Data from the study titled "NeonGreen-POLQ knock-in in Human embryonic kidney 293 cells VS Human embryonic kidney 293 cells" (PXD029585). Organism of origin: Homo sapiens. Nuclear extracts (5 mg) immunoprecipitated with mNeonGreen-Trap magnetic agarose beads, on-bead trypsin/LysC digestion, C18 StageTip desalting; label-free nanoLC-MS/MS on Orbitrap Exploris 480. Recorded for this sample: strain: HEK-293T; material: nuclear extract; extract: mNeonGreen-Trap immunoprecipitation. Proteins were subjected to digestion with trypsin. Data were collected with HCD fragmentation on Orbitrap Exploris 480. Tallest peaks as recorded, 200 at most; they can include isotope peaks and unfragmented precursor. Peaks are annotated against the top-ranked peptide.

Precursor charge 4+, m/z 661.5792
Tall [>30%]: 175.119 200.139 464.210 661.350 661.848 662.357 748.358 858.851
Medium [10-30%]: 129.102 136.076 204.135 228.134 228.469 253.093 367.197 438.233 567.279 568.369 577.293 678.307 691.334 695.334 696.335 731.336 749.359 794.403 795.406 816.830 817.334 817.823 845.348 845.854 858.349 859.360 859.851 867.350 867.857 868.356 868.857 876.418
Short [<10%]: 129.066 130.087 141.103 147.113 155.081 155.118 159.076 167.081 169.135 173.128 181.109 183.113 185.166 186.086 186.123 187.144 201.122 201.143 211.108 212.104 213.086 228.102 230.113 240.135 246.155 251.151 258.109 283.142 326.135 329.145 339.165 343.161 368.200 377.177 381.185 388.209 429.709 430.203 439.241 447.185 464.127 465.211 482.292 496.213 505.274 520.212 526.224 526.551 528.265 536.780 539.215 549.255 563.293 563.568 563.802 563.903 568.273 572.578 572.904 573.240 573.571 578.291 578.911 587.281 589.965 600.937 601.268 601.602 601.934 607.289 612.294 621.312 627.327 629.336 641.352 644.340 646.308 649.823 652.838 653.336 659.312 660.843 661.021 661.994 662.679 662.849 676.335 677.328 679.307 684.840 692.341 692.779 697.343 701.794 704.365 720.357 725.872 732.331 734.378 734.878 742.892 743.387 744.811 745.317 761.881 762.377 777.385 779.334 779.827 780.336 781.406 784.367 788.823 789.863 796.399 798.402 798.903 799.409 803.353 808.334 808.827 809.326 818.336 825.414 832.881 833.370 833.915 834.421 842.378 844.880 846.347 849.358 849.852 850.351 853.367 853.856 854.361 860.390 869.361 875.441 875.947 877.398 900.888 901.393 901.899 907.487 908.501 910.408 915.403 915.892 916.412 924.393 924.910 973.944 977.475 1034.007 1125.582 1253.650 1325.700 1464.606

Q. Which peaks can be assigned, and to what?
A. y1 175.119; y3 377.177; y4 464.210; y5 577.293; y6 691.334; y7 748.358; y8 876.418; y9 977.475; b2 228.134; b3 343.161; b13^2 734.378; b14^2 798.402; b15^2 833.915; b16^3 589.965; b19^2 1034.007; y4-NH3 447.185; y7-NH3 731.336; y8-H2O^2 429.709; y8-NH3^2 430.203; b2-NH3 211.108; b3-NH3 326.135; b13-NH3^2 725.872; b15-NH3^2 825.414; b16-H2O^2 875.441; a2 200.139; a2 13C 201.143; y4 13C 465.211; y5 13C 578.291; y6 13C 692.341; b13^2 13C 734.878; y7 13C 749.359; b14^2 13C 798.903; b14^2 13C2 799.409; b15^2 13C 834.421; b16-H2O^2 13C 875.947

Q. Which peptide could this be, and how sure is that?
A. NIDPVKNKEINSDQATQGNISSDR
Estimated confidence: 99%
Other possibilities: none
Likely interfering peptide: HDKDMEEDRASSSSGTIVQEAYGK, charge 4, m/z 660.80; its peaks: y1 147.113; y2 204.135; b2 253.093; y3 367.197; b3 381.185; y4 438.233; b4 496.213; y5 567.279; y6 695.334; y7 794.403; y8 907.487